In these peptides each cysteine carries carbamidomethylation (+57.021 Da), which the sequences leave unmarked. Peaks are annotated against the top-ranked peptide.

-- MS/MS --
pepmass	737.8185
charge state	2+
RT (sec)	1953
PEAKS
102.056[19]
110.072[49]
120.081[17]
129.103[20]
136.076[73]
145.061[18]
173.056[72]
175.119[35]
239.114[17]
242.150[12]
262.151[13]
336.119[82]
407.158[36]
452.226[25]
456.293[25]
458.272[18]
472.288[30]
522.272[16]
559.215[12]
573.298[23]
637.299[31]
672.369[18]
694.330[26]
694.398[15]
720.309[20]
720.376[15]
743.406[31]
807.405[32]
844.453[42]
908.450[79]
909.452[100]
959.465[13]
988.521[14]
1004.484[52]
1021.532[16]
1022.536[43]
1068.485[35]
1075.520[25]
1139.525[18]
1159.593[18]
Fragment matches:
| m/z | ion |
|---|---|
| 102.056 | imm E |
| 136.076 | imm Y |
| 145.061 | a1 |
| 173.056 | b1 |
| 175.119 | y1 |
| 262.151 | y2 |
| 336.119 | b2 |
| 407.158 | b3 |
| 458.272 | y4-CH4SO |
| 522.272 | y4 |
| 573.298 | y5-CH4SO |
| 637.299 | y5 |
| 672.369 | y6-CH4SO |
| 743.406 | y7-CH4SO |
| 807.405 | y7 |
| 844.453 | y8-CH4SO |
| 908.450 | y8 |
| 1004.484 | y9-CH4SO |
| 1068.485 | y9 |
| 1075.520 | y10-CH4SO |
| 1139.525 | y10 |
Assignment: [Carbamyl]-EYACTAVDM[Oxidation]ISR
Assignment confidence: 0.90
Molecular formula: C59H95N17O23S2
Monoisotopic mass: 1473.6228 Da
Share of listed intensity explained: 61%
Backbone bonds with an ion: 9 of 11
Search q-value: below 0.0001
From protein: Glycerol-3-phosphate dehydrogenase, mitochondrial (Gpd2, Q64521)
Position in protein: 543-554
Protein's organism: Mus musculus
Residues the ladder does not order: A6-V7, M9-I10

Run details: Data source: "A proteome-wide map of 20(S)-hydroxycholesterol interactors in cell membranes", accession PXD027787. The sample is from Mus musculus. Recorded for this sample: strain: NIH3T3; material: cell lysate; extract: biotinylated 20(S)-hydroxycholesterol probe pulldown. Enzyme: trypsin. Note that fragmentation was by HCD.